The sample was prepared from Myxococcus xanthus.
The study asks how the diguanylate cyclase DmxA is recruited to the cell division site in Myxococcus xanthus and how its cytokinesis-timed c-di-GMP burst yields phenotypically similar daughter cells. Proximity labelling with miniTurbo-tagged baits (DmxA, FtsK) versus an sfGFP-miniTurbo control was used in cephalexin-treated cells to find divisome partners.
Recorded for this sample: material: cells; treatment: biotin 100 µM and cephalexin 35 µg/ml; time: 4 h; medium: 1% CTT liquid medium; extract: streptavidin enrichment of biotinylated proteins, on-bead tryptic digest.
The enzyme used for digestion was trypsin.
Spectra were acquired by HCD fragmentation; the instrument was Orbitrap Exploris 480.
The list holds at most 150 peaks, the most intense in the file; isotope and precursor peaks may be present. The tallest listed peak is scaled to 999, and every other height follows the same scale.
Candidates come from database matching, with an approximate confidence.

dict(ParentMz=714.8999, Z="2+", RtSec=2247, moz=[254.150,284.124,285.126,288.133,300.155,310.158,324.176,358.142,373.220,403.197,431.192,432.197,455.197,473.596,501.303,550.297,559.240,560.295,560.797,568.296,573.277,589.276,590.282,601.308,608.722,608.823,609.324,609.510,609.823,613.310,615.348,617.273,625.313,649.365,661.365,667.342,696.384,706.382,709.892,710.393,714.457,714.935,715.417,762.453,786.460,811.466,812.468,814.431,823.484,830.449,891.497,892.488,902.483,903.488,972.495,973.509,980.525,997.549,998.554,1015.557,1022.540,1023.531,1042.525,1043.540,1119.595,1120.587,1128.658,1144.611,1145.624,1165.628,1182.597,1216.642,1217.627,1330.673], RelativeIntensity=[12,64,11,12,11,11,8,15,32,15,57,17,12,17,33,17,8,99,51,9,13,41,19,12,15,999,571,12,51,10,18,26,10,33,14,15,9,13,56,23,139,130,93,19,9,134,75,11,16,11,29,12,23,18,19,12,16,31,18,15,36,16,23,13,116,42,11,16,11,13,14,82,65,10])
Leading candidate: VLPPMEIVFLDR, very strong
Formula: C67H109N15O17S | Mass error: +0.4 ppm | Observed mass: 1427.785 Da | Residues whose order the peaks leave open: V1-L2, F9-R12
Fragment ions: 550.30 -> y4, 649.37 -> y5, 762.45 -> y6, 891.50 -> y7, 1022.54 -> y8, 1119.60 -> y9, 560.30 -> y9^2, 1216.64 -> y10, 608.82 -> y10^2, 667.34 -> b6, 373.22 -> y6-17^2, 706.38 -> parent-17^2, 358.14 -> internal PME, 455.20 -> internal PPME, 560.80 -> y9^2 13C, 609.32 -> y10^2 13C, 609.82 -> y10^2 13C2